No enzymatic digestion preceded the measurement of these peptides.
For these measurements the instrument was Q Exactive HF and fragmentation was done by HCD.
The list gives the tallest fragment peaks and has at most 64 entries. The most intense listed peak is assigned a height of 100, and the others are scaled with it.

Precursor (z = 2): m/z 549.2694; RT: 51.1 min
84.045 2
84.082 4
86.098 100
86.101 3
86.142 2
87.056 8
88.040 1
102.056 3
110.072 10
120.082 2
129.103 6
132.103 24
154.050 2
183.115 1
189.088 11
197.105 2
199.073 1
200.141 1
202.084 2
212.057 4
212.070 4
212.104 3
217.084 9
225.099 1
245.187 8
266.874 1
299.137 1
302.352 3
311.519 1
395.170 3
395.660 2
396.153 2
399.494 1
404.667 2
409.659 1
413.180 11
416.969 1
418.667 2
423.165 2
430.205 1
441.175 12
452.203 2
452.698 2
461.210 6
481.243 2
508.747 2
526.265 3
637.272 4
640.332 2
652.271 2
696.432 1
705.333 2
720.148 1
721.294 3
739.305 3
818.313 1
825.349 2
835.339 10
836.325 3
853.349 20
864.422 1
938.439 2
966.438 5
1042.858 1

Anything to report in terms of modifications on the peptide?
No reportable modification.

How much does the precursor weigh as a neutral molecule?
1096.524 Da, calculated as (m/z − 1.00728) × 2.

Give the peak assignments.
84.045: Imm-E-18, 86.098: Imm-L/I, 87.056: Imm-N, 102.056: Imm-E, 110.072: Imm-H, 132.103: y1, 189.088: a2, 197.105: int SH-28, 199.073: b2-18, 202.084: int NS, 212.104: int PN, 217.084: b2, 225.099: int SH, 245.187: y2, 299.137: int PNS, 413.180: a4, 418.667: b8-17(2+), 423.165: b4-18, 441.175: b4, 526.265: int PNSNL, 640.332: y6-17, 652.271: b6, 721.294: b7-18, 739.305: b7, 825.349: a8, 835.339: b8-18, 836.325: b8-17, 853.349: b8, 864.422: y8-17, 938.439: a9, 966.438: b9

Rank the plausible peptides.
SESHPNSNLL
Estimated confidence: 99%

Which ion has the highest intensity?
Assignment for m/z 86.098: Imm-L/I, i.e. the immonium ion of leucine or isoleucine.